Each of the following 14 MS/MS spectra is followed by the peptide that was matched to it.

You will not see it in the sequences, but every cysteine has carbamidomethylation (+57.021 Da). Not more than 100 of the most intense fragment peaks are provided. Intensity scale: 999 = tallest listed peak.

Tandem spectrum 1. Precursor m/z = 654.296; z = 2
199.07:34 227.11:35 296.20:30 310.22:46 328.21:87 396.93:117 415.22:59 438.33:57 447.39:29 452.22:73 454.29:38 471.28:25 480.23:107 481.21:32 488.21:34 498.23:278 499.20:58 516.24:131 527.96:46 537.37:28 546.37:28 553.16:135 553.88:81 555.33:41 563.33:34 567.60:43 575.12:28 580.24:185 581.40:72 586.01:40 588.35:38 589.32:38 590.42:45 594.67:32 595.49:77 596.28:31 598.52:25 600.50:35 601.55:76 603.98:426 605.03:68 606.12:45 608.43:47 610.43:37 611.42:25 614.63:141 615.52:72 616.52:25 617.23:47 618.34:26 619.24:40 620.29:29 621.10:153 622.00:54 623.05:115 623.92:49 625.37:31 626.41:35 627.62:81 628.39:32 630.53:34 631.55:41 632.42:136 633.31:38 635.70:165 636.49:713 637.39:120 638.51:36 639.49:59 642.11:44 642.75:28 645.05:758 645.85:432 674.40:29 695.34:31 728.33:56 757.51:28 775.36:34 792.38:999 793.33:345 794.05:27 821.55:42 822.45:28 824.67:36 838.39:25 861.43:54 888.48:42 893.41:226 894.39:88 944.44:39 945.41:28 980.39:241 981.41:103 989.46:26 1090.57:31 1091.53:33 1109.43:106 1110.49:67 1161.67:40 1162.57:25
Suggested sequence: TPESTPDQYNR
Probability: 99%
Close rivals: none in contention
Molecular formula: C54H82N16O22
Observed mass: 1306.577 Da
Matched peaks: 199.07 (b2) | 310.22 (b3-H2O) | 328.21 (b3) | 396.93 (y6 2+) | 415.22 (b4) | 452.22 (y3) | 498.23 (b5-H2O) | 499.20 (b5-H2O M+1) | 516.24 (b5) | 580.24 (y4) | 581.40 (y4 M+1) | 603.98 (y10 2+) | 645.05 (parent-H2O 2+) | 695.34 (y5) | 728.33 (b7) | 775.36 (y6-NH3) | 792.38 (y6) | 793.33 (y6 M+1) | 838.39 (b8-H2O) | 893.41 (y7) | 894.39 (y7 M+1) | 980.39 (y8) | 981.41 (y8 M+1) | 1091.53 (y9-H2O) | 1109.43 (y9) | 1110.49 (y9 M+1)

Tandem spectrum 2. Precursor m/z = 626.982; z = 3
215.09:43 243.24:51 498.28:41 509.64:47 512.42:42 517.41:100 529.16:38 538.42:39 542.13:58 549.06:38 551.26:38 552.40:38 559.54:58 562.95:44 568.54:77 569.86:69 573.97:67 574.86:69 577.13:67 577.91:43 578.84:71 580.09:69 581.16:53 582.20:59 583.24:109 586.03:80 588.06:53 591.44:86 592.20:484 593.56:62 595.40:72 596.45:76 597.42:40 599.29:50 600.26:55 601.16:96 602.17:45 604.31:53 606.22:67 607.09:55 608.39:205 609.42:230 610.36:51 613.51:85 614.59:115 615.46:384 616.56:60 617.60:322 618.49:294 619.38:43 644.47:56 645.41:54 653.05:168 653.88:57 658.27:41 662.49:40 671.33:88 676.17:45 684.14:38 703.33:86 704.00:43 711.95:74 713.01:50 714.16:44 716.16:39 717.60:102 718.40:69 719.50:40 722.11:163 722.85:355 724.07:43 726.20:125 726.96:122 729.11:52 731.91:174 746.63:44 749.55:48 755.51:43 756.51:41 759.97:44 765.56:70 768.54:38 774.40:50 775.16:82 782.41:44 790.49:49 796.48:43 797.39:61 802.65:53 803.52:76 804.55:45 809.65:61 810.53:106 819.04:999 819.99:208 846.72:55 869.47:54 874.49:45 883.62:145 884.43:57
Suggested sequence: LEGQFLNSYVHNSDKK
Probability: 98%
Close rivals: none in contention
Molecular formula: C83H127N23O27
Observed mass: 1877.924 Da
Matched peaks: 591.44 (y5) | 653.05 (y11 2+) | 671.33 (b6-NH3) | 717.60 (y12-H2O 2+) | 726.20 (y12 2+) | 819.04 (y14 2+) | 883.62 (y15 2+)

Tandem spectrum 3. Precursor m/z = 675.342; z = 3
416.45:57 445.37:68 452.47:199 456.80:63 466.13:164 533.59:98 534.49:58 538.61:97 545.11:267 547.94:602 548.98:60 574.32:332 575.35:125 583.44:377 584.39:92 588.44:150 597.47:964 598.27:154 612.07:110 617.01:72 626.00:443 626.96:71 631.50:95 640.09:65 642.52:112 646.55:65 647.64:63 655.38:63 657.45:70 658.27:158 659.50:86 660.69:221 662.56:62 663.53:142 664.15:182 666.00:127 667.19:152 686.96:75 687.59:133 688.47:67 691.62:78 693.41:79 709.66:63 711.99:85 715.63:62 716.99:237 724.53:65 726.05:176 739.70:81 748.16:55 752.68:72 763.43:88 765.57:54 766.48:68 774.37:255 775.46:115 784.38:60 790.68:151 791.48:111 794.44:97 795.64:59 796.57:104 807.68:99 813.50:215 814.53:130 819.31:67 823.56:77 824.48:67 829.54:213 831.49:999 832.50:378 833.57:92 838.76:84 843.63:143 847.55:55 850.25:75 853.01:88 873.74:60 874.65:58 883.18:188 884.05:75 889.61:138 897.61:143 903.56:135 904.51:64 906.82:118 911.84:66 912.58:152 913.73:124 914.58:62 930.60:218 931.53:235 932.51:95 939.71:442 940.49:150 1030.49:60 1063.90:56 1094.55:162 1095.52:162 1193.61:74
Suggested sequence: YGETHPVFYVGSLENAIK
Probability: 99%
Close rivals: none in contention
Molecular formula: C94H138N22O28
Observed mass: 2023.004 Da
Matched peaks: 445.37 (y4) | 466.13 (y9 2+ or b8 2+) | 574.32 (y5) | 575.35 (y5 M+1) | 597.47 (b10 2+) | 626.00 (b11 2+) | 687.59 (y6) | 688.47 (y6 M+1) | 726.05 (b13 2+) | 766.48 (b7-H2O) | 774.37 (y7) | 775.46 (y7 M+1) | 784.38 (b7) | 790.68 (b14 2+) | 813.50 (y8-H2O) | 814.53 (y8-H2O M+1) | 831.49 (y8) | 832.50 (y8 M+1) | 847.55 (b15 2+) | 883.18 (b16 2+) | 930.60 (y9) | 939.71 (b17 2+) | 1094.55 (b9) | 1193.61 (b10)

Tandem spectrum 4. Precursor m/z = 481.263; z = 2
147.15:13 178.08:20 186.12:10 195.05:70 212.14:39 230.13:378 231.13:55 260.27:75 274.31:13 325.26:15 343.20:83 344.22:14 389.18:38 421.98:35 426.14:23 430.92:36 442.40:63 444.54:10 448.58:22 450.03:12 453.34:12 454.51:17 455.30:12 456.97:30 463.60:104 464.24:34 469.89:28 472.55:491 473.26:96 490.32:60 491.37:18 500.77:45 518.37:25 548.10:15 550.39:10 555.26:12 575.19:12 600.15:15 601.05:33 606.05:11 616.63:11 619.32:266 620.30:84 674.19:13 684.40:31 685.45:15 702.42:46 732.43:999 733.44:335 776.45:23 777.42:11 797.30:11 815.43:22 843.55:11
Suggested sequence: TQIETELK
Probability: 99%
Close rivals: none in contention
Molecular formula: C41H72N10O16
Observed mass: 960.511 Da
Matched peaks: 212.14 (b2-H2O) | 230.13 (b2) | 260.27 (y2) | 343.20 (b3) | 389.18 (y3) | 430.92 (y7 2+) | 472.55 (parent-H2O 2+) | 490.32 (y4) | 491.37 (y4 M+1) | 619.32 (y5) | 620.30 (y5 M+1) | 684.40 (b6-H2O) | 685.45 (b6-H2O M+1) | 702.42 (b6) | 732.43 (y6) | 733.44 (y6 M+1) | 815.43 (b7)

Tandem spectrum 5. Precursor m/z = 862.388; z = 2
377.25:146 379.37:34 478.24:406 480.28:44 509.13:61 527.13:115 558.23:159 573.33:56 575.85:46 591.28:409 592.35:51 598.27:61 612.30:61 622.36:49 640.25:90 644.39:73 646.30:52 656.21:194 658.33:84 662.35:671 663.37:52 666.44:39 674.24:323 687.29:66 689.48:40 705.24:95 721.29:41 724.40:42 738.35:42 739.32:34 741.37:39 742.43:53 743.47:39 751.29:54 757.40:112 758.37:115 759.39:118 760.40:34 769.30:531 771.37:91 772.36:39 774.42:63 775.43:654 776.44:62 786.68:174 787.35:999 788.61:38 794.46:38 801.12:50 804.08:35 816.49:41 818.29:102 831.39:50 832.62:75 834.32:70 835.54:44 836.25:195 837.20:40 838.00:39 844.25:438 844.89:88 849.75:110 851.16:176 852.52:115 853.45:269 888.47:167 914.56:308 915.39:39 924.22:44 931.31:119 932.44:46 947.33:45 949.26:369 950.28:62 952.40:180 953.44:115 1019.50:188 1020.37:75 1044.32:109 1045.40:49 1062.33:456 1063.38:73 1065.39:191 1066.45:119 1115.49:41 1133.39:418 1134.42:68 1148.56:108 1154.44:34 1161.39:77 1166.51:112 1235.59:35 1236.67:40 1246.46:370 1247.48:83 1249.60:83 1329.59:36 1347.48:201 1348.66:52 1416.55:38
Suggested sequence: DDDETEMIIALTSDR
Probability: 99%
Close rivals: none in contention
Molecular formula: C69H114N18O31S
Observed mass: 1722.761 Da
Matched peaks: 377.25 (y3) | 478.24 (y4) | 558.23 (b5-H2O) | 573.33 (y5-H2O) | 591.28 (y5) | 592.35 (y5 M+1) | 644.39 (y6-H2O) | 662.35 (y6) | 663.37 (y6 M+1) | 687.29 (b6-H2O) | 705.24 (b6) | 757.40 (y7-H2O) | 758.37 (y7-NH3) | 775.43 (y7) | 776.44 (y7 M+1) | 818.29 (b7-H2O) | 836.25 (b7) | 837.20 (b7 M+1) | 853.45 (parent-H2O 2+) | 888.47 (y8) | 931.31 (b8-H2O) | 932.44 (b8-H2O M+1) | 949.26 (b8) | 950.28 (b8 M+1) | 1019.50 (y9) | 1020.37 (y9 M+1) | 1044.32 (b9-H2O) | 1045.40 (b9-H2O M+1) | 1062.33 (b9) | 1063.38 (b9 M+1) | 1115.49 (b10-H2O) | 1133.39 (b10) | 1134.42 (b10 M+1) | 1148.56 (y10) | 1246.46 (b11) | 1247.48 (b11 M+1) | 1249.60 (y11) | 1329.59 (b12-H2O) | 1347.48 (b12) | 1348.66 (b12 M+1) | 1416.55 (b13-H2O)

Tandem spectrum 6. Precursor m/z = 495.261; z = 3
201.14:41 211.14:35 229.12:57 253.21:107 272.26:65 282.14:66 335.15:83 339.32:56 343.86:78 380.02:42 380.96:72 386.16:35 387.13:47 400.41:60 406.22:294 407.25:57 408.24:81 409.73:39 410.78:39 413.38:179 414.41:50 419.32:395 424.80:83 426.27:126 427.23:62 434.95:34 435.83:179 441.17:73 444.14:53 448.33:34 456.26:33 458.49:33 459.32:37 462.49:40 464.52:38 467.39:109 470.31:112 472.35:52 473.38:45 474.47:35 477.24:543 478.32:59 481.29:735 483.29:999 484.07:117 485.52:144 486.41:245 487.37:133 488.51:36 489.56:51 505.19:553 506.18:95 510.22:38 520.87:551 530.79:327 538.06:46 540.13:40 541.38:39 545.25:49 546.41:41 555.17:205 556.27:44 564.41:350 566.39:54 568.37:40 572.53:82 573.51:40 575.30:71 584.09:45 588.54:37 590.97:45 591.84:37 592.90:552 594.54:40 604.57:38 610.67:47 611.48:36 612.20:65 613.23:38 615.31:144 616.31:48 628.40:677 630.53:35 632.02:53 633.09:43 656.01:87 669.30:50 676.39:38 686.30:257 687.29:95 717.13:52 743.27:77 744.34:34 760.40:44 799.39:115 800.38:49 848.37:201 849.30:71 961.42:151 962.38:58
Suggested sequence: EVAGSTAHLLVACR
Probability: 99%
Close rivals: none in contention
Molecular formula: C62H106N20O20S
Observed mass: 1482.761 Da
Matched peaks: 201.14 (a2) | 229.12 (b2) | 253.21 (y4 2+) | 335.15 (y2) | 406.22 (y3) | 407.25 (y3 M+1) | 419.32 (y12 3+) | 424.80 (b9-H2O 2+) | 426.27 (b5-H2O or y7-NH3 2+) | 444.14 (b5) | 470.31 (y8 2+) | 481.29 (b10-H2O 2+) | 505.19 (y4) | 506.18 (y4 M+1) | 520.87 (y9 2+) | 530.79 (b11-H2O 2+) | 545.25 (b6) | 564.41 (y10 2+) | 592.90 (y11 2+) | 628.40 (y12 2+) | 848.37 (b9-H2O) | 849.30 (b9-H2O M+1) | 961.42 (b10-H2O) | 962.38 (b10-H2O M+1)

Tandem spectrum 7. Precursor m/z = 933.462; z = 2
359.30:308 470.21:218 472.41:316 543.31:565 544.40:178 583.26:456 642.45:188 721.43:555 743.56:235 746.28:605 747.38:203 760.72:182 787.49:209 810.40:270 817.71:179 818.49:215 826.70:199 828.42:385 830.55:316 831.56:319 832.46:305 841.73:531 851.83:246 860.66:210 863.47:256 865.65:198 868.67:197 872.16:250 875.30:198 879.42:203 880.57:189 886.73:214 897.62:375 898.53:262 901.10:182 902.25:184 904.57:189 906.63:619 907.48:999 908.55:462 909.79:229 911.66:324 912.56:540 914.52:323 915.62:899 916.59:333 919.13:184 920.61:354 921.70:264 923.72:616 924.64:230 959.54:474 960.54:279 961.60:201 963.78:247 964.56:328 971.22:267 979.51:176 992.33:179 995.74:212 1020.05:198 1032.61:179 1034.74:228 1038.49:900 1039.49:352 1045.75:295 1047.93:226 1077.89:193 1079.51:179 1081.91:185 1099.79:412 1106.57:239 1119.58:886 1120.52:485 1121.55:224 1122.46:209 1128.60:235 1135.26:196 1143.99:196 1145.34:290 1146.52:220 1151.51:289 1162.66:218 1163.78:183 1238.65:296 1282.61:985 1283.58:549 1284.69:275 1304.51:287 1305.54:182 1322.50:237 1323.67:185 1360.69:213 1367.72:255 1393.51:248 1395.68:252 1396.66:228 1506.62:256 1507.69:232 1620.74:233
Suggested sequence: LAQGEESLMWTQTMLK
Probability: 90%
Close rivals: DPQELYCESTVAIIAR with an M+1 precursor, probability 5%
Molecular formula: C81H132N20O26S2
Observed mass: 1864.909 Da
Matched peaks, taking the likeliest candidate: 721.43 (y6) | 810.40 (b8-H2O) | 828.42 (b8) | 841.73 (y14 2+) | 907.48 (y7) | 908.55 (y7 M+1) | 959.54 (b9) | 960.54 (b9 M+1) | 1038.49 (y8) | 1039.49 (y8 M+1) | 1128.60 (b10-NH3) | 1151.51 (y9) | 1238.65 (y10) | 1367.72 (y11)

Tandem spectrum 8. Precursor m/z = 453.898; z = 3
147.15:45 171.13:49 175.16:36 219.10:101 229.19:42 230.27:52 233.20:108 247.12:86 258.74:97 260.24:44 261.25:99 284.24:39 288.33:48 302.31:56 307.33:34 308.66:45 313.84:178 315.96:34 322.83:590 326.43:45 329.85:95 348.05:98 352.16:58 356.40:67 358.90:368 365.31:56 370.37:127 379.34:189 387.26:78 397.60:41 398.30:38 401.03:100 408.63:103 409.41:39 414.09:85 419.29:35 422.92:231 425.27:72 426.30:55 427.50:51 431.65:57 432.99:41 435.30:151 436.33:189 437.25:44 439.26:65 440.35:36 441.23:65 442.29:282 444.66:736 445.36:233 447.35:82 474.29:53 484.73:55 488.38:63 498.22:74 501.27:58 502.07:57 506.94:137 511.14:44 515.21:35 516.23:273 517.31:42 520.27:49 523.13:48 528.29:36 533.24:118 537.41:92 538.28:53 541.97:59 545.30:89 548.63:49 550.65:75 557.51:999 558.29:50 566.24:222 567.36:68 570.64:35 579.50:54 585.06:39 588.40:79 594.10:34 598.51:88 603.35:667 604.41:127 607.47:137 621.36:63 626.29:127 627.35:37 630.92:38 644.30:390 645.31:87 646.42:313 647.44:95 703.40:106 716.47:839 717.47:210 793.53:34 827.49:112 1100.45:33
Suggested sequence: DMTPAQIDEVLK
Probability: 99%
Close rivals: none in contention
Molecular formula: C58H98N14O21S
Protein match: Sodium/potassium-transporting ATPase subunit alpha (CGI_10005591, K1R0L4)
Protein positions: 699-710
Observed mass: 1358.672 Da
Matched peaks: 147.15 (y1) | 219.10 (a2) | 247.12 (b2) | 258.74 (b5 2+) | 260.24 (y2) | 313.84 (b6-H2O 2+) | 322.83 (b6 2+) | 348.05 (b3) | 358.90 (y6 2+) | 370.37 (b7-H2O 2+) | 379.34 (b7 2+) | 422.92 (y7 2+) | 488.38 (y4) | 501.27 (b9 2+) | 506.94 (y9 2+) | 516.23 (b5) | 517.31 (b5 M+1) | 557.51 (y10 2+) | 598.51 (b11-H2O 2+) | 603.35 (y5) | 604.41 (y5 M+1) | 607.47 (b11 2+) | 626.29 (b6-H2O) | 627.35 (b6-H2O M+1) | 644.30 (b6) | 645.31 (b6 M+1) | 716.47 (y6) | 717.47 (y6 M+1) | 827.49 (y7-NH3) | 1100.45 (b10)

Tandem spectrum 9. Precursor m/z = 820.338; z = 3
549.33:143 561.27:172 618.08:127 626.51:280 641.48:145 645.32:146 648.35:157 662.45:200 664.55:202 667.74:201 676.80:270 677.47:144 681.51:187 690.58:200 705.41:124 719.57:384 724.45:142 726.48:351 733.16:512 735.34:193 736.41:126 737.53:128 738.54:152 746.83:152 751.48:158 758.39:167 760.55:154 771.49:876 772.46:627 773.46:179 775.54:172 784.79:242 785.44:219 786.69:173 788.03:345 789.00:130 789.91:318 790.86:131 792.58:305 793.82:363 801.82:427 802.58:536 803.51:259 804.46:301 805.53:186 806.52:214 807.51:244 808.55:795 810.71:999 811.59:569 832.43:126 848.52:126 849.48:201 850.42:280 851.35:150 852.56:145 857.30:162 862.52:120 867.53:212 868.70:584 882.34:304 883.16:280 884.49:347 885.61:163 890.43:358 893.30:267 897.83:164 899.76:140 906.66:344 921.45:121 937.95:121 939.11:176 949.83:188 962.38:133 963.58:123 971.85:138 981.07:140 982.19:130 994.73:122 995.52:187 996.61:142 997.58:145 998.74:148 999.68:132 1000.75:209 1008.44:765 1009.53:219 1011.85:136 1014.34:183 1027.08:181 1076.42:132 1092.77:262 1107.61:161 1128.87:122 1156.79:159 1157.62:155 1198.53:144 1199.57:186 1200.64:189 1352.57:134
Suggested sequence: NADMSEDM[Oxidation]QQDAVDCATTALEK
Probability: 85%
Close rivals: other, probability 15%
Molecular formula: C95H155N27O43S3
Observed mass: 2457.992 Da
Matched peaks: 561.27 (y5) | 641.48 (b11 2+) | 648.35 (b6) | 662.45 (y6) | 676.80 (b12 2+) | 726.48 (b13 2+) | 733.16 (y7) | 775.54 (y14 2+) | 890.43 (b16-H2O 2+) | 893.30 (y8 or b8-NH3) | 906.66 (y16 2+) | 949.83 (b17 2+) | 1008.44 (y9) | 1009.53 (y9 M+1) | 1014.34 (y18 2+) | 1107.61 (y10) | 1352.57 (b12)

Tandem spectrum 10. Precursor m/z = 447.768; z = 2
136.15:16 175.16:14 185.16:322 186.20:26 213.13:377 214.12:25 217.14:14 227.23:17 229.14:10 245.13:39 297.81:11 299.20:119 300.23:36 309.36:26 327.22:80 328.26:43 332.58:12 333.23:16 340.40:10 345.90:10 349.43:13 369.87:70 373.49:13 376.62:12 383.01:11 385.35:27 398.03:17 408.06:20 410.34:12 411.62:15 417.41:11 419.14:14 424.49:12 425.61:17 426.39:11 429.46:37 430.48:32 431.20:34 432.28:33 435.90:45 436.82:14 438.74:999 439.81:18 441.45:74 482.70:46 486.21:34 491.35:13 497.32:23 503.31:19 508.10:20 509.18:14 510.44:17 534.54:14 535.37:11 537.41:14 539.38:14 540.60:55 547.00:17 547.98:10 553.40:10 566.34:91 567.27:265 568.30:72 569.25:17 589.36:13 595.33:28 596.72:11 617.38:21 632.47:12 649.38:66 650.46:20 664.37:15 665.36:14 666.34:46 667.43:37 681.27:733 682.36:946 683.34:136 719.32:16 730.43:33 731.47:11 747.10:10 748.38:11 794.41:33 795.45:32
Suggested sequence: VLSYVSVK
Probability: 99%
Close rivals: none in contention
Molecular formula: C42H71N9O12
Observed mass: 893.521 Da
Matched peaks: 185.16 (a2) | 213.13 (b2) | 438.74 (parent-H2O 2+) | 595.33 (y5) | 649.38 (b6) | 650.46 (b6 M+1) | 682.36 (y6) | 683.34 (y6 M+1) | 730.43 (b7-H2O) | 731.47 (b7-H2O M+1)

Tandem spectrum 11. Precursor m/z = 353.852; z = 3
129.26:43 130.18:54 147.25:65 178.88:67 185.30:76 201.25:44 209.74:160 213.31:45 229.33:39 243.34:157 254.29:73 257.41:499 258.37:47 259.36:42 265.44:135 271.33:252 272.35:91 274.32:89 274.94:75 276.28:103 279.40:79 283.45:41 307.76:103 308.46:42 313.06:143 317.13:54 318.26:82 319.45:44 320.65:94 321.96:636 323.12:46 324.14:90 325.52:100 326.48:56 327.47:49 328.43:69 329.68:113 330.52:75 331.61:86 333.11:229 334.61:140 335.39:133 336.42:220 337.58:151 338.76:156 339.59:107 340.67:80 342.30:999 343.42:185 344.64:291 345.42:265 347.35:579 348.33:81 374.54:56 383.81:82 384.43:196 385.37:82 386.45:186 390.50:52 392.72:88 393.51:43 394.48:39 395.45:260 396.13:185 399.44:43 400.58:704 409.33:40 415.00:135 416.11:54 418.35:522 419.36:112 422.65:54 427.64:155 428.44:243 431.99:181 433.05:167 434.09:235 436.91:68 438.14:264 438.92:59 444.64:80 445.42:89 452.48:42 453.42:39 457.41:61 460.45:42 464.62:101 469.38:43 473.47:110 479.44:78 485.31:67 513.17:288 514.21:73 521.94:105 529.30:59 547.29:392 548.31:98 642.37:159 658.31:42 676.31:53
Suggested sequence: NRIEEAAEK
Probability: 99%
Close rivals: none in contention
Molecular formula: C43H74N14O17
Observed mass: 1058.534 Da
Matched peaks: 147.25 (y1) | 209.74 (y4 2+) | 243.34 (a2) | 257.41 (b4 2+) | 271.33 (b2) | 274.32 (y5 2+) | 276.28 (y2) | 321.96 (b5 2+) | 338.76 (y6 2+) | 347.35 (y3) | 384.43 (b3) | 392.72 (b7 2+) | 395.45 (y7 2+) | 418.35 (y4) | 419.36 (y4 M+1) | 473.47 (y8 2+) | 547.29 (y5) | 548.31 (y5 M+1) | 642.37 (b5)

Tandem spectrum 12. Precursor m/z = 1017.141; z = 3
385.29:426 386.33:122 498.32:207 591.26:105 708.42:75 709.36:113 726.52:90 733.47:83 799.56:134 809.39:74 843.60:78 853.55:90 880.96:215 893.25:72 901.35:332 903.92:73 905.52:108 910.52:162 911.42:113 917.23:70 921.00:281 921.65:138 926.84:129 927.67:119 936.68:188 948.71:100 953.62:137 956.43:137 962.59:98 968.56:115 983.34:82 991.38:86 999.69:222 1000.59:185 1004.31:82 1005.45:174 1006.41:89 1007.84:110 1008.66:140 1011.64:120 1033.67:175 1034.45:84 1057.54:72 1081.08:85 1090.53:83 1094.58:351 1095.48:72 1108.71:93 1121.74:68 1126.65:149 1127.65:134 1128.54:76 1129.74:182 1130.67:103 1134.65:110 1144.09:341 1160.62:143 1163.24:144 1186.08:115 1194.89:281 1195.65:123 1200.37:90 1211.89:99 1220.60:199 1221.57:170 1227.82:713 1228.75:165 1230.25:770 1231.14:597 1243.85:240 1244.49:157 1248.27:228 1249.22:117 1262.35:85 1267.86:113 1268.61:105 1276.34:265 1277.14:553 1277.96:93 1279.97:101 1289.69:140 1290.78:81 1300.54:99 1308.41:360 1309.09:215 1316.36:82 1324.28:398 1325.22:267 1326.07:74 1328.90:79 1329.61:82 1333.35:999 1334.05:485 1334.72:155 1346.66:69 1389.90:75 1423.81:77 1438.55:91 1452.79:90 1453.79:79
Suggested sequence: VGDYGVAEDQYREDYYDTGQNLLPIR
Probability: 99%
Close rivals: none in contention
Molecular formula: C134H197N35O47
Observed mass: 3048.401 Da
Matched peaks: 385.29 (y3) | 386.33 (y3 M+1) | 498.32 (y4) | 591.26 (b6) | 708.42 (y6-NH3) | 799.56 (b14 2+) | 853.55 (y7) | 880.96 (b15 2+) | 910.52 (y8) | 911.42 (y8 M+1) | 926.84 (y15 2+ or y23 3+) | 962.59 (b16 2+) | 1008.66 (y16 2+) | 1011.64 (y9) | 1126.65 (y10) | 1127.65 (y10 M+1) | 1163.24 (b20 2+) | 1194.89 (y19 2+) | 1230.25 (y20 2+) | 1279.97 (y21 2+) | 1289.69 (y11) | 1290.78 (y11 M+1) | 1308.41 (y22 2+) | 1324.28 (b23-H2O 2+) | 1333.35 (b23 2+) | 1389.90 (y23 2+) | 1452.79 (y12) | 1453.79 (y12 M+1)

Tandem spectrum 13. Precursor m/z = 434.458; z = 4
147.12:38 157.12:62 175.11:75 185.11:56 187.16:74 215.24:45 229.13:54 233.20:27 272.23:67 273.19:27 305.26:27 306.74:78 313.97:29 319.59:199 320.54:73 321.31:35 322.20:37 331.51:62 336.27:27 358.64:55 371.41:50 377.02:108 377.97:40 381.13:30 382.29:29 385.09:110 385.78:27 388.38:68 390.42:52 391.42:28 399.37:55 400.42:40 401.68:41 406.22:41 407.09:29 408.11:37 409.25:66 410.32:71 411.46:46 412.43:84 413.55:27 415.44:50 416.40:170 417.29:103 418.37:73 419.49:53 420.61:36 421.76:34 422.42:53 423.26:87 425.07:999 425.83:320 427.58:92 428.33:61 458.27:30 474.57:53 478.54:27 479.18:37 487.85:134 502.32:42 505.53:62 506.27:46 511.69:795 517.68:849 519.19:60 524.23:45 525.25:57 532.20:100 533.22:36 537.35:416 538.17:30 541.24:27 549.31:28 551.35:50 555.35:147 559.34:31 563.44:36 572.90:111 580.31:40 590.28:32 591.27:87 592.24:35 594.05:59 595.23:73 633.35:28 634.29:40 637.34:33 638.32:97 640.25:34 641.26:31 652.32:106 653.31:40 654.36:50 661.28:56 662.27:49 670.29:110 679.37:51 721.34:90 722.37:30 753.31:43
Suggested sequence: ALENYAVESHKGECK
Probability: 99%
Close rivals: none in contention
Molecular formula: C73H115N21O26S
Observed mass: 1733.803 Da
Matched peaks: 147.12 (y1) | 185.11 (b2) | 423.26 (y7 2+) | 487.85 (y8 2+) | 517.68 (y13 3+) | 537.35 (y9 2+) | 555.35 (y14 3+) | 572.90 (y10 2+) | 591.27 (b5) | 592.24 (b5 M+1)

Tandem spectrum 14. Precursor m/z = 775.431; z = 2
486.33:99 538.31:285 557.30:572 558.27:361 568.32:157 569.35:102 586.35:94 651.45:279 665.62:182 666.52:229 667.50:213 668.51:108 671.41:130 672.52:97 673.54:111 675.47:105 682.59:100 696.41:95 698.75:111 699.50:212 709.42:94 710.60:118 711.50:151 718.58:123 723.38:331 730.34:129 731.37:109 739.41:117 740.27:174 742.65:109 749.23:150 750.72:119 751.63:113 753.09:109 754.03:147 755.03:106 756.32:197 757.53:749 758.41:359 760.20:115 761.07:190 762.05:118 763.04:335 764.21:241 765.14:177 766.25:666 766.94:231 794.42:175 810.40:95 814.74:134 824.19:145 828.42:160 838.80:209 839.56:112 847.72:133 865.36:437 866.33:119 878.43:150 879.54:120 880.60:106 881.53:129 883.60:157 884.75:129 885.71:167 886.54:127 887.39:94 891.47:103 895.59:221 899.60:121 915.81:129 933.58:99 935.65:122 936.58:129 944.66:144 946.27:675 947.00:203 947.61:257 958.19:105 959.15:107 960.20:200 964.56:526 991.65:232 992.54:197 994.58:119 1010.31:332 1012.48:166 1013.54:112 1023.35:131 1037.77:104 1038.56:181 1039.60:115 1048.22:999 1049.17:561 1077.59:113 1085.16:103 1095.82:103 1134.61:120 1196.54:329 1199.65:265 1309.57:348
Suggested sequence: SLNTGIVTIINYNK
Probability: 99%
Close rivals: none in contention
Molecular formula: C69H116N18O22
Protein match: ADAM10 endopeptidase (CGI_10004989, K1PX12)
Protein positions: 341-354
Observed mass: 1548.847 Da
Matched peaks: 538.31 (y4) | 568.32 (b6-H2O) | 586.35 (b6) | 651.45 (y5) | 766.25 (parent-H2O 2+) | 865.36 (y7) | 866.33 (y7 M+1) | 881.53 (b9-H2O) | 899.60 (b9) | 964.56 (y8) | 994.58 (b10-H2O) | 1012.48 (b10) | 1013.54 (b10 M+1) | 1077.59 (y9) | 1134.61 (y10)

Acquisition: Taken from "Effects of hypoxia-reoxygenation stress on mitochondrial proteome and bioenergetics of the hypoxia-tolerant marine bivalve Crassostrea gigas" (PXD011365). The sample was obtained from Magallana gigas. Proteins were cut into peptides with trypsin. The fragment scans are low resolution (about ±0.5 m/z).